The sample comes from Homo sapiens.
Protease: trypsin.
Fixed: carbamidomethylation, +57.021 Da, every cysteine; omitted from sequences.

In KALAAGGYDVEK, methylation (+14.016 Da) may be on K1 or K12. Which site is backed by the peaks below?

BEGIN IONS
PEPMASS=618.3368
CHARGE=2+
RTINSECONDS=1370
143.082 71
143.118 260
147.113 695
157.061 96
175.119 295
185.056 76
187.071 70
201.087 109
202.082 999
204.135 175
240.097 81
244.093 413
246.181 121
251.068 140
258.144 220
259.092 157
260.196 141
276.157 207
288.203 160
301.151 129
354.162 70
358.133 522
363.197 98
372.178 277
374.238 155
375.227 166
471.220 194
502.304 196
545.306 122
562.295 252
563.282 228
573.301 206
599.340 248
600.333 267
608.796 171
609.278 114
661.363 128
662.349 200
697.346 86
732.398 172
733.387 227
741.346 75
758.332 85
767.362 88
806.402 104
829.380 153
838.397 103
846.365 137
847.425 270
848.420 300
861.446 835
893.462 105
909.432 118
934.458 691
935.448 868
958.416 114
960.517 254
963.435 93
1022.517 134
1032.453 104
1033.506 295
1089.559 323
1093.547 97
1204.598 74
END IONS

On the basis of y1 at 147.113, b9 at 861.446 and b10 at 960.517, the site that fits is K1, not K12. The modification lies on K1, hence K[+14.0157]ALAAGGYDVEK.

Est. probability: 0.90
What each peak is: y1 147.113; y2 276.157; y3 375.227; y7 767.362; y8 838.397; y9 909.432; y10 1022.517; y11 1093.547; b9 861.446; b10 960.517; b11 1089.559; y2-H2O 258.144